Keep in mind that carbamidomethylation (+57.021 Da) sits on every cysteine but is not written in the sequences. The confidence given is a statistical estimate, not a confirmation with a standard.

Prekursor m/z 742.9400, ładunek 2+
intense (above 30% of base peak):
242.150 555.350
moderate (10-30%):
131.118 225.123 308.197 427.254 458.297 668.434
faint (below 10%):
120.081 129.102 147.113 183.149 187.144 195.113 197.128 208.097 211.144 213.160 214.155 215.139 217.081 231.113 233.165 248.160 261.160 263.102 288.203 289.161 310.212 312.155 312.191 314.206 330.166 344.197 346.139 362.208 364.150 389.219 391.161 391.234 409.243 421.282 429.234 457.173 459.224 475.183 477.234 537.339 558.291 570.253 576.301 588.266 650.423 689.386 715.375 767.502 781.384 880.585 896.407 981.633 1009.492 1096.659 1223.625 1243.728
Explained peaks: 120.081 [imm(F)]; 129.102 [y1-H2O]; 147.113 [y1]; 183.149 [int LP-CO]; 187.144 [int TL-CO]; 195.113 [int PP]; 197.128 [int TL-H2O]; 211.144 [int LP]; 213.160 [int LV]; 214.155 [a2]; 215.139 [int TL]; 217.081 [int DT]; 225.123 [b2-NH3]; 242.150 [b2]; 248.160 [y2]; 263.102 [int FD]; 308.197 [int LPP]; 310.212 [int VLP]; 312.155 [int DTL-H2O]; 312.191 [int PIT]; 314.206 [int TLV]; 330.166 [int DTL]; 346.139 [int FDT-H2O]; 364.150 [int FDT]; 389.219 [b3]; 391.161 [int QFD]; 409.243 [int PPIT]; 421.282 [int LPPI]; 429.234 [int DTLV]; 458.297 [y4]; 477.234 [int FDTL]; 537.339 [y5-H2O]; 555.350 [y5]; 588.266 [b5-NH3]; 650.423 [y6-H2O]; 668.434 [y6]; 767.502 [y7]; 880.585 [y8]; 981.633 [y9]; 1096.659 [y10]; 1243.728 [y11]
Peptide: LQFDTLVLPPITK (confidence 99%)
Molecular formula: C71H117N15O19
Calculated mass: 1483.8650 Da
Backbone bonds with an ion: 10 of 12
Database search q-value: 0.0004
Observed mass: 1483.865 Da
Order not fixed by the main ion series: L1-Q2, P10-I11

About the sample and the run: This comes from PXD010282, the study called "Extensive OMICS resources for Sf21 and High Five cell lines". Organisms in this study: Spodoptera frugiperda and Trichoplusia ni. Peptides were generated by digestion with trypsin. The software merged each recognised isotope cluster into one peak at charge 1.